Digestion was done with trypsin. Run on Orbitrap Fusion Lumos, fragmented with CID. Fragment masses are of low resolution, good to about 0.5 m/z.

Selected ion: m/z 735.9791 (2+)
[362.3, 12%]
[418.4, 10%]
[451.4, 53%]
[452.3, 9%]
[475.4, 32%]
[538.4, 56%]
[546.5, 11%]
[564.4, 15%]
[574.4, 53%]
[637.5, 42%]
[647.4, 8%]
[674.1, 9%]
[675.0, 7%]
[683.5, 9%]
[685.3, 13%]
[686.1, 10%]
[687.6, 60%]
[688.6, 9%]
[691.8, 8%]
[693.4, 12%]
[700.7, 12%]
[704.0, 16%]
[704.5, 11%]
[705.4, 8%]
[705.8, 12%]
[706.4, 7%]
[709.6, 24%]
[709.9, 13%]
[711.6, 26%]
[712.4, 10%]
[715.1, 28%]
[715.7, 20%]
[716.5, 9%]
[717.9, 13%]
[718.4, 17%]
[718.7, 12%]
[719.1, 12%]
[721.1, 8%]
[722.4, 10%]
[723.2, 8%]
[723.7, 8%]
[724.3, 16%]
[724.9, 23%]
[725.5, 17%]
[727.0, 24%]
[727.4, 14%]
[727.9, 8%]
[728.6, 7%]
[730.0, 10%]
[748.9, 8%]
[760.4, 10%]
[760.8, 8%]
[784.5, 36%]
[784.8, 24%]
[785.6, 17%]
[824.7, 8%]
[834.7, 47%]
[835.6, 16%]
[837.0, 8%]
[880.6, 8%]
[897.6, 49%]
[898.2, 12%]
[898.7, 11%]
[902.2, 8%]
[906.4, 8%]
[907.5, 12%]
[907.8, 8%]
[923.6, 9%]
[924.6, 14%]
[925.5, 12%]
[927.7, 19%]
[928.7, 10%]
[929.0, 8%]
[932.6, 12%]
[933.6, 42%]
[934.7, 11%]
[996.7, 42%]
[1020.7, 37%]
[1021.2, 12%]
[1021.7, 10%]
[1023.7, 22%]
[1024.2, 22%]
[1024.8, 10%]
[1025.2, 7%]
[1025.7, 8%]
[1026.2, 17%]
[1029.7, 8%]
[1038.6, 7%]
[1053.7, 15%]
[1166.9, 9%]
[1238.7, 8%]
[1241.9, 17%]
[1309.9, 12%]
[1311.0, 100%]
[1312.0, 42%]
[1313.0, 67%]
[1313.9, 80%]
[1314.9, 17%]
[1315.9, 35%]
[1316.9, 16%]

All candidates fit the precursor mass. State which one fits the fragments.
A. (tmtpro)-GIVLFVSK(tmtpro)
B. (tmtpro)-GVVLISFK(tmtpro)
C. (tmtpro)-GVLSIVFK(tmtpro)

A. Tally of matched b and y ions: 13 for A, 4 for B and 5 for C.

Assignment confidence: firm, 99%
Ion assignments:
687.6 b4
538.4 y2
451.4 y1
574.4 b3
897.6 y5
834.7 b5
996.7 y6
637.5 y3
933.6 b6
1020.7 b7
784.5 y4
475.4 b2
727.0 precursor-H2O^2
835.6 b5 13C
362.3 b1
546.5 a3 or y7-H2O^2
934.7 b6 13C
452.3 y1 13C
688.6 b4 13C